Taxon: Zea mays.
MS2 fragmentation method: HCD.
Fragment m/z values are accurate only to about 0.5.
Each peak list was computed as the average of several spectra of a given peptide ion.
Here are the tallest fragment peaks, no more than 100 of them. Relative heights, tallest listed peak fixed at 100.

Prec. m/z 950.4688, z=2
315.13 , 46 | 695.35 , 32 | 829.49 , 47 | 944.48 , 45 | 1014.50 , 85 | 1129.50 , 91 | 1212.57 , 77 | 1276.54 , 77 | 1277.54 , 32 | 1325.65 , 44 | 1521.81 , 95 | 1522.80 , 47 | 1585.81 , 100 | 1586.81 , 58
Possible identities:
* SAGVPVIM[+15.9949]DAGGMDTPLPR (highly likely)
Modifications: oxidation on M8
Molecular formula: C80H134N22O27S2
Intensity explained: 65%
Order taken from the database: S1-V4, P5-V6, A10-G12, M13-R19
Annotated peaks: 315.13 (b4); 695.35 (y13 2+); 829.49 (y7); 1014.50 (y10); 1129.50 (y11); 1276.54 (y12); 1277.54 (y12 isotope); 1585.81 (y15); 1586.81 (y15 isotope)